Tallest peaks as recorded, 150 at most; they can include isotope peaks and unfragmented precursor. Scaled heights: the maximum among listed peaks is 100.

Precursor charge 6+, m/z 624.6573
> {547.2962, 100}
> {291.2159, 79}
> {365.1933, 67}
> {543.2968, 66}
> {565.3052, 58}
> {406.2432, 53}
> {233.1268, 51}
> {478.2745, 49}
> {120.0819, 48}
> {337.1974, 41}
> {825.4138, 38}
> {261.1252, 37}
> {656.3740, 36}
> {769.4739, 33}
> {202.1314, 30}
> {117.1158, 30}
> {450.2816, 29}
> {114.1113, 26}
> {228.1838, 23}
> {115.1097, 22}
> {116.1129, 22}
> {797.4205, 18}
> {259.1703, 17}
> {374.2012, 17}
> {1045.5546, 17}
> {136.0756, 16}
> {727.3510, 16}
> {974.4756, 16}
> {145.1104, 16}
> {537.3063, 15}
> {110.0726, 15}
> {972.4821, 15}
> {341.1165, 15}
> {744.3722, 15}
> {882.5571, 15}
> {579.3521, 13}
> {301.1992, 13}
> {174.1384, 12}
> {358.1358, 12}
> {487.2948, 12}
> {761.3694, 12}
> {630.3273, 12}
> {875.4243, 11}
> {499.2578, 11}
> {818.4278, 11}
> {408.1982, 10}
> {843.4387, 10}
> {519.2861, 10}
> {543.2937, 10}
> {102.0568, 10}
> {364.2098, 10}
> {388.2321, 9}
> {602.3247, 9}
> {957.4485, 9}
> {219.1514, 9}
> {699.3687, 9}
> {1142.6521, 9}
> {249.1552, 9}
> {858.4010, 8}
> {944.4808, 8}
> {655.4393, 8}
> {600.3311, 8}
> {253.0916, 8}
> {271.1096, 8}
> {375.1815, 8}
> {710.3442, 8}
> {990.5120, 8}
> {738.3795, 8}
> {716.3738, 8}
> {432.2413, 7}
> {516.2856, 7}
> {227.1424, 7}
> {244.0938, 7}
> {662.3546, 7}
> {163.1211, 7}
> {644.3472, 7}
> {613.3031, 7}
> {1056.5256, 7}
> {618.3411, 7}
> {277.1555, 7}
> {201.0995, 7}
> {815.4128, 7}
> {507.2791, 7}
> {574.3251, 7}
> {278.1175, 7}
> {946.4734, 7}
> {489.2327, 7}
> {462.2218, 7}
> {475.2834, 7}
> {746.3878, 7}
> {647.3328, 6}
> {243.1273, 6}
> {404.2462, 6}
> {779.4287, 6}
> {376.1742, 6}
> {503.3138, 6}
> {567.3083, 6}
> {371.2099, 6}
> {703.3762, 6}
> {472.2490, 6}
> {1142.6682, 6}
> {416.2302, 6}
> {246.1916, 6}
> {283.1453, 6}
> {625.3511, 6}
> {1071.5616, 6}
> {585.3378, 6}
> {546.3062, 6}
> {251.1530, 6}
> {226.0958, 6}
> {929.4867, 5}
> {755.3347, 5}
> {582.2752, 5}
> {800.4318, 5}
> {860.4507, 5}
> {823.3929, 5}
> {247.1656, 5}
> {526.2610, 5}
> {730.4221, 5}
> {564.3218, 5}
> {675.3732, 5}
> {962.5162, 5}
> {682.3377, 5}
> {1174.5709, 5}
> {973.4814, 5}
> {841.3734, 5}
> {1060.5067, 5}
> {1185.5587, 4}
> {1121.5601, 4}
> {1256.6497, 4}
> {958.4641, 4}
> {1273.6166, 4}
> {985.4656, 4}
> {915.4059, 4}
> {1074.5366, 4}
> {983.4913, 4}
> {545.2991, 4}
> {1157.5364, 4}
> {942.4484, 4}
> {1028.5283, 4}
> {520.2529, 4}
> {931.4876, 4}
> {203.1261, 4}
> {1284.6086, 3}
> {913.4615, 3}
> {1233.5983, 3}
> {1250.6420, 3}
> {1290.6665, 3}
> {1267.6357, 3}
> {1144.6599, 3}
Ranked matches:
#1 (itraq4)-GYLSPYFVNNQDK(itraq4)MVAELENPYILLHDK(itraq4) (confidence 99%)
Modified residues: an iTRAQ 4-plex tag on the N-terminus, an iTRAQ 4-plex tag on K13 and an iTRAQ 4-plex tag on K28; Calculated monoisotopic mass: 3741.9442 Da; Precursor error: -11.8 ppm; Explained intensity: 54%; Backbone bonds with an ion: 15 of 27; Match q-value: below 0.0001; Protein: Chaperonin GroEL (groEL, B5EN19); Protein's organism: Acidithiobacillus ferrooxidans; Observed mass: 3741.900 Da; Residues the ladder does not order: N9-N20, P21-Y22
Peak identities:
110.07: immonium H
114.11: tag reporter
115.11: tag reporter
116.11: tag reporter
117.12: tag reporter
120.08: immonium F
136.08: immonium Y
145.11: cleaved tag
174.14: a1
202.13: b1
244.09: int(QD)
253.09: int(HD)
277.16: int(YL)
291.22: y1
337.20: a2
358.14: int(NQD)
365.19: b2
388.23: y2-H2O
404.25: int(K(itraq4)M)
406.24: y2
450.28: a3
478.27: b3
503.31: int(K(itraq4)MV)
516.29: int(QDK(itraq4))
543.30: y3
547.30: b4-H2O
565.31: b4
618.34: int(DK(itraq4)MV)
630.33: int(NQDK(itraq4))
644.35: b5-H2O
656.37: y4
662.35: b5
769.47: y5
825.41: b6
882.56: y6
972.48: b7
973.48: b7 iso1
1071.56: b8
1142.67: y8

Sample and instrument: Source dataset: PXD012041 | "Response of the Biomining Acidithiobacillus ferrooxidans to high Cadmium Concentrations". This sample is of Acidithiobacillus ferrooxidans ATCC 53993 origin. The sample: strain: ATCC 53993; material: cells; itraq mix: control (114), adapted to 100 mM CdSO4 (115), 60 min shock in 75 mM CdSO4 (116). Proteins were subjected to digestion with trypsin. The mass spectrometer was TripleTOF 5600.